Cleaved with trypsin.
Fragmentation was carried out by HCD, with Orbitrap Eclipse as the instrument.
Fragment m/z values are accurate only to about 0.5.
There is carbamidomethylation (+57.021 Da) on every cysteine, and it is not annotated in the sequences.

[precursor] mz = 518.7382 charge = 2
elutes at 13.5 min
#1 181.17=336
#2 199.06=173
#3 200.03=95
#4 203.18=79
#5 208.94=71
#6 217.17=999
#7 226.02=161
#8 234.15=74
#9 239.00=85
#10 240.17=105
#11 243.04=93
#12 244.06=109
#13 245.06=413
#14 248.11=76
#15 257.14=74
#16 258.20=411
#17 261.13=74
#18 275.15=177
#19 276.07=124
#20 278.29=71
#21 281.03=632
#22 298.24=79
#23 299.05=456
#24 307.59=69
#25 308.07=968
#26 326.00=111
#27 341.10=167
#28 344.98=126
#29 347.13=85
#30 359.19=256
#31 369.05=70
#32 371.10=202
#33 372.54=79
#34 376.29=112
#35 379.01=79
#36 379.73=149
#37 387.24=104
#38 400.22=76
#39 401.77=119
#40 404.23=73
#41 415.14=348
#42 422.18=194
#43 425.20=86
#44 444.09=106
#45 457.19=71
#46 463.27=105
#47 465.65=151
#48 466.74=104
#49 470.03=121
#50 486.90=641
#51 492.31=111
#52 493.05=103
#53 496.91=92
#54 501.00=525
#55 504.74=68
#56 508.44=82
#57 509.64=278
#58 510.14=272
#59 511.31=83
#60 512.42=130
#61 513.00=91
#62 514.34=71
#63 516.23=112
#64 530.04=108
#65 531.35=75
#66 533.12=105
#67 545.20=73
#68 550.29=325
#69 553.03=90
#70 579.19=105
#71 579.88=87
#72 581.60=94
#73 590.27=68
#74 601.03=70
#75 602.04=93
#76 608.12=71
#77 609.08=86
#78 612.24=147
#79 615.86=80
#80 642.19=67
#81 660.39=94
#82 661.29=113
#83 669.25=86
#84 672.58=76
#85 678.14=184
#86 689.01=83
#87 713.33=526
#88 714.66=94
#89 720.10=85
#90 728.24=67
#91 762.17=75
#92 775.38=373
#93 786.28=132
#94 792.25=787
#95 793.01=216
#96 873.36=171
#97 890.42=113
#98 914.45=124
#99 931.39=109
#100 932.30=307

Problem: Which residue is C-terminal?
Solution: Residue: lysine (K).

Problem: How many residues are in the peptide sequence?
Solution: Peptide length = 8 residues.

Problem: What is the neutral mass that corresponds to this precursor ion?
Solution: Computed: 1035.462 Da. Method: (m/z − 1.00728) × 2.

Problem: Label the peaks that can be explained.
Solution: y2 +QK 275.15, y3 +F 422.18, y4 +Q 550.29, y5 +Q 678.14, y6 +N 792.25, b2 +DE 245.06, b3 +N 359.19, b4 +Q 486.90, b6 +QF 762.17, b7 +Q 890.42, y2-H2O 257.14, y3-H2O 404.23, b3-H2O 341.10, b4-NH3 470.03, b7-NH3 873.36, a2 217.17, p-H2O^2 509.64

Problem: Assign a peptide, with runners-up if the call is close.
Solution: DENQQFQK
Reliability: firm
Alternative assignments: none

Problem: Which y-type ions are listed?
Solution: y2, y3, y4, y5 and y6.

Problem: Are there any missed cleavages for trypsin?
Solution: Missed cleavages: none.

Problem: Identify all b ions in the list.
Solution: b2, b3, b4, b6 and b7.